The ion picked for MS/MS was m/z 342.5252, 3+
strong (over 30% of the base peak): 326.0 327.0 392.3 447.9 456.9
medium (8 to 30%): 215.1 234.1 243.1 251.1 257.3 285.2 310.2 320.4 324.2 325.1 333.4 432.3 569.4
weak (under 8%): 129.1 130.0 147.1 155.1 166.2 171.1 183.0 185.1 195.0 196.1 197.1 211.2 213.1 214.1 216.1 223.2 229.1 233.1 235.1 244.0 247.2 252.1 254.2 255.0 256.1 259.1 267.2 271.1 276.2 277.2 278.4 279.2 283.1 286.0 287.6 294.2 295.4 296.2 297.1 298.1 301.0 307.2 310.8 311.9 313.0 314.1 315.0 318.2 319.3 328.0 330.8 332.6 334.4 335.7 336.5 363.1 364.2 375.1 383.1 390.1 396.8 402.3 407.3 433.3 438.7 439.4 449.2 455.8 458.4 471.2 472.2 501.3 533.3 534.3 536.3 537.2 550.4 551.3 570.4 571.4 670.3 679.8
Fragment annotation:
ion	m/z
y1	147.1
y2	234.1
y5	533.3
y7(2+)	392.3
y8(2+)	456.9
b2	243.1
b5	550.4
y8-H2O(2+)	447.9
a2	215.1
y5 isotope	534.3
Interpretation: LELHGLESK (confidence 99%)
Modifications: none
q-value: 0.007
Source protein: Nonribosomal peptide synthetase DhbF (HNR31_002825, A0A7V9Z8P6)
Position in protein: 1415-1423
Taxon: Thermaerobacillus caldiproteolyticus
Neutral mass: 1024.554 Da
Residues the ladder does not order: L3-H4, L6-E7

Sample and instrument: The analysed material came from Thermaerobacillus caldiproteolyticus. Protease for the digest: trypsin. Note that the data were acquired on LTQ Orbitrap Elite with CID fragmentation. Expect fragment mass errors of up to 0.5 m/z.